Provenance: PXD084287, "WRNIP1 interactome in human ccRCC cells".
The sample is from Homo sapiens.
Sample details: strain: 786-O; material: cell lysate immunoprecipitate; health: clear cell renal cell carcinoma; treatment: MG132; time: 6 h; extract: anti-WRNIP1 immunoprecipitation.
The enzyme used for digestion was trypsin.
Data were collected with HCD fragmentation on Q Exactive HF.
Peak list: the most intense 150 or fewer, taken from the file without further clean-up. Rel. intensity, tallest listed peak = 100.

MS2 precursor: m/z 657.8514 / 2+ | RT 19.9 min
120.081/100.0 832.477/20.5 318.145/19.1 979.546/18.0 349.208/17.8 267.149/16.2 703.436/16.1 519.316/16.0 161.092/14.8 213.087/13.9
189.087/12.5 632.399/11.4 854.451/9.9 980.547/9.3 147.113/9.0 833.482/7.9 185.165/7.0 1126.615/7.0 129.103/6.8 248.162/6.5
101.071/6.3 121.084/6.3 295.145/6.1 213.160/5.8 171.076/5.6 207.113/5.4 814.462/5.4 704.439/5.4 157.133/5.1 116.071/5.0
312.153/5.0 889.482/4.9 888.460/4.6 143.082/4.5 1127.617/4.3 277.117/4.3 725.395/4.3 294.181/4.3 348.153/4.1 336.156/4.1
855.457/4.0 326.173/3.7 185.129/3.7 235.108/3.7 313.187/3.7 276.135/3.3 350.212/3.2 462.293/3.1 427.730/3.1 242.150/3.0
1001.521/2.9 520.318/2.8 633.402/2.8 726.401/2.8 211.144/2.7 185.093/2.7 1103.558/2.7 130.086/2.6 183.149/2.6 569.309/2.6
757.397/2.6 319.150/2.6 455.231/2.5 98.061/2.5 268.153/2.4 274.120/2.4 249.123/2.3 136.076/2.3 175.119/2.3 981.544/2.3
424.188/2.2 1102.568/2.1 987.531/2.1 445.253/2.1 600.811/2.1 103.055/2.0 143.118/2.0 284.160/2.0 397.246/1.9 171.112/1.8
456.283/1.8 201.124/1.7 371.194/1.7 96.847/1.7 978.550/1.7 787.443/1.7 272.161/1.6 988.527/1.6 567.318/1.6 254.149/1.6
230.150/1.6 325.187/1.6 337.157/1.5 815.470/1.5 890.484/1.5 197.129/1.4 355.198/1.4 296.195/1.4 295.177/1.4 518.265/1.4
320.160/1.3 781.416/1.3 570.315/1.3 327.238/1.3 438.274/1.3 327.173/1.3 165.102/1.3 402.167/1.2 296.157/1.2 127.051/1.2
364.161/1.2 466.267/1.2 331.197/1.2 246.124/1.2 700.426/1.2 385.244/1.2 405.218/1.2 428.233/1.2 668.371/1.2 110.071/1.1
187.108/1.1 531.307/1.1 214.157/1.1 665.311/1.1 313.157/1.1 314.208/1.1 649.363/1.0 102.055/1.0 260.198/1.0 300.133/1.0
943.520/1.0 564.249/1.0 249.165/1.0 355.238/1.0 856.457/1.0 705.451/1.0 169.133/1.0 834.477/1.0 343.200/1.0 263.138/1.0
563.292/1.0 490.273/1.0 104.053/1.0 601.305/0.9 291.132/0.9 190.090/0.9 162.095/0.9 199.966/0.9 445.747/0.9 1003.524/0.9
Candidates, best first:
1. TSFFQ(+0.98)ALGITTK, probability 0.99
Calculated mass: 1313.6867 Da; Share of listed intensity explained: 67%; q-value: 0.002; Measured neutral mass: 1313.688 Da; Residues the ladder does not order: T1-S2
Assignments: imm. F at 120.081 | imm. F+i at 121.084 | y1-18 at 129.103 | y1-17 at 130.086 | int LG-28 at 143.118 | y1 at 147.113 | int AL-28 at 157.133 | a2 at 161.092 | a2+i at 162.095 | b2-18 at 171.076 | int LG at 171.112 | int AL at 185.129 | b2 at 189.087 | b2+i at 190.090 | int SF-28 at 207.113 | y2-18 at 230.150 | int SF at 235.108 | int ALG at 242.150 | y2 at 248.162 | int FQ(+0.98)-28 at 249.123 | y2+i at 249.165 | int GIT-18 at 254.149 | int FF-28 at 267.149 | int FF-28+i at 268.153 | int GIT at 272.161 | int FQ(+0.98) at 277.117 | int FF at 295.145 | b3-18 at 318.145 | b3-18+i at 319.150 | y3-18 at 331.197 | b3 at 336.156 | b3+i at 337.157 | int FQ(+0.98)A at 348.153 | y3 at 349.208 | y3+i at 350.212 | int Q(+0.98)ALG at 371.194 | int LGIT at 385.244 | int FFQ(+0.98) at 424.188 | y4 at 462.293 | y9^2 at 490.273 | y5 at 519.316 | y5+i at 520.318 | y6 at 632.399 | y6+i at 633.402 | y7 at 703.436 | y7+i at 704.439 | y8-18 at 814.462 | y8-18+i at 815.470 | y8 at 832.477 | y8+i at 833.482 | y9 at 979.546 | y9+i at 980.547 | y9+2i at 981.544 | y10 at 1126.615 | y10+i at 1127.617